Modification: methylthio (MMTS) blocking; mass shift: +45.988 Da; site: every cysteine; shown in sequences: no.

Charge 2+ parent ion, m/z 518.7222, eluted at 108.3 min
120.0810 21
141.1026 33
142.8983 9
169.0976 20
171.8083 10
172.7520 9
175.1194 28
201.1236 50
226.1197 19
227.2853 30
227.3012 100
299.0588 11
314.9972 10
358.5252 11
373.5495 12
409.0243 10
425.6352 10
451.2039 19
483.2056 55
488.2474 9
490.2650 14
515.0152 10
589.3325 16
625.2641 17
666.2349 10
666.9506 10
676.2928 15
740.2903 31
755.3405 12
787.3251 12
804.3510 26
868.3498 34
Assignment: APQDSM(+15.99)TDR (confident)
Error: +0.7 ppm; Explained intensity: 41%; Bonds covered: 5 of 8; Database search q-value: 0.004; Observed mass: 1035.430 Da; Cleavage: one end was not made by the enzyme; Residues whose order the peaks leave open: S5-D8
Annotation: 175.1194 = y1 | 625.2641 = y5 | 740.2903 = y6 | 868.3498 = y7 | 483.2056 = y8^2+ | 169.0976 = b2 | 676.2928 = y6-CH4SO | 804.3510 = y7-CH4SO | 451.2039 = y8-CH4SO^2+ | 141.1026 = a2

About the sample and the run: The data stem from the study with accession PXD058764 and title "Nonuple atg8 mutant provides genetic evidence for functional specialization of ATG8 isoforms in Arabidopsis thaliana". The specimen is from Arabidopsis thaliana. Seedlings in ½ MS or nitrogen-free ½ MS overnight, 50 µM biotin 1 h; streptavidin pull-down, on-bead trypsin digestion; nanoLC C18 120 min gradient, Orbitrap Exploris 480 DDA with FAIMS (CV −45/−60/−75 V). Sample conditions: strain: Col-0; material: seedlings, 7-day-old; extract: streptavidin pull-down of biotinylated proteins, on-bead trypsin digest. Digestion: trypsin. Spectra from Orbitrap Exploris 480, fragmentation method HCD.